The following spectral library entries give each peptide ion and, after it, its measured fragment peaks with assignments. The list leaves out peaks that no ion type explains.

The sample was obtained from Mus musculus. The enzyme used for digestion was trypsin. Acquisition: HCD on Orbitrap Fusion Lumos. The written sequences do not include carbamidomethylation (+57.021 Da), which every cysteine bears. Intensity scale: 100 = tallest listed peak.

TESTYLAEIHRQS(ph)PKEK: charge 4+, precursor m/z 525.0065
161.092 17 int. ST-CO
189.087 19 int. ST
203.102 100 a2
231.097 47 b2
496.273 15 y8-H3PO4++
501.302 27 y4
545.267 12 y8++
552.819 17 y9-H3PO4++
601.805 10 y9++
617.335 31 y10-H3PO4++
652.858 76 y11-H3PO4++
666.328 13 y10++
701.847 60 y11++
709.400 60 y12-H3PO4++
758.388 46 y12++
790.931 67 y13-H3PO4++
839.918 35 y13++
ID confidence: 99%

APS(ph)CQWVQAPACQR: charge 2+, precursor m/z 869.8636
158.094 31 y1-NH3
169.097 53 b2
175.119 79 y1
614.266 54 y5-NH3
631.299 84 y5
702.332 85 y6
830.391 100 y7
929.470 66 y8
1115.528 89 y9
ID confidence: 99%